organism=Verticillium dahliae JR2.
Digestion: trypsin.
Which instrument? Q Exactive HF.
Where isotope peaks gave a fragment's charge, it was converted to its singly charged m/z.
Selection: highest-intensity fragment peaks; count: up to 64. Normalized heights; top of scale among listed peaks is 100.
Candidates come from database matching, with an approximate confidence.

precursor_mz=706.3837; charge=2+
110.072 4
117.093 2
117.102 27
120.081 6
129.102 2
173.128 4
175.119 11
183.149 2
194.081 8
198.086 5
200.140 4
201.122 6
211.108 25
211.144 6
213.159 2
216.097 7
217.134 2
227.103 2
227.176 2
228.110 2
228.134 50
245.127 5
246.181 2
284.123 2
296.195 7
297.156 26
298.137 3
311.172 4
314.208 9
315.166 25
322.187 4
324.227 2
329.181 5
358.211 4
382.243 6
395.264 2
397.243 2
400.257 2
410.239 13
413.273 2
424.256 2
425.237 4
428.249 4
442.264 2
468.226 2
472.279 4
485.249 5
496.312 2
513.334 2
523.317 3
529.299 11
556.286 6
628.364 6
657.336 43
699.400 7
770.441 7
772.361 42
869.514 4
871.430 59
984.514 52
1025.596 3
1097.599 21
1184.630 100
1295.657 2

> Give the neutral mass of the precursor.
Taking the proton mass 1.00728 off the m/z and then multiplying by 2 gives 1410.753 Da.

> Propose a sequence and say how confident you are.
- VQSLLVDTAYFR (prob. 0.99)

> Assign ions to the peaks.
- 175.119: y1
- 322.187: y2
- 485.249: y3
- 556.286: y4
- 657.336: y5
- 772.361: y6
- 871.430: y7
- 984.514: y8
- 1097.599: y9
- 1184.630: y10
- 228.134: b2
- 315.166: b3
- 428.249: b4
- 468.226: y3-NH3
- 1295.657: y11-NH3
- 211.108: b2-NH3
- 297.156: b3-H2O
- 298.137: b3-NH3
- 410.239: b4-H2O
- 200.140: a2
- 400.257: a4
- 173.128: internal SL-CO
- 198.086: internal QS-H2O
- 201.122: internal SL
- 213.159: internal LV
- 216.097: internal QS
- 227.176: internal LL
- 296.195: internal SLL-H2O
- 311.172: internal QSL-H2O
- 314.208: internal SLL
- 329.181: internal QSL
- 413.273: internal SLLV
- 442.264: internal QSLL
- 120.081: immonium F

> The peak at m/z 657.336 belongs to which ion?
That peak, m/z 657.336, is y5: the last 5 residues (TAYFR), charge 1+.

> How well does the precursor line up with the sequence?
Theoretical m/z = 706.3826, thus error = +1.5 ppm.

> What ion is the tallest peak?
At m/z 1184.630 the ion is y10, which denotes the last 10 residues (SLLVDTAYFR), charge 1+.

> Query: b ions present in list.
b2, b3 and b4.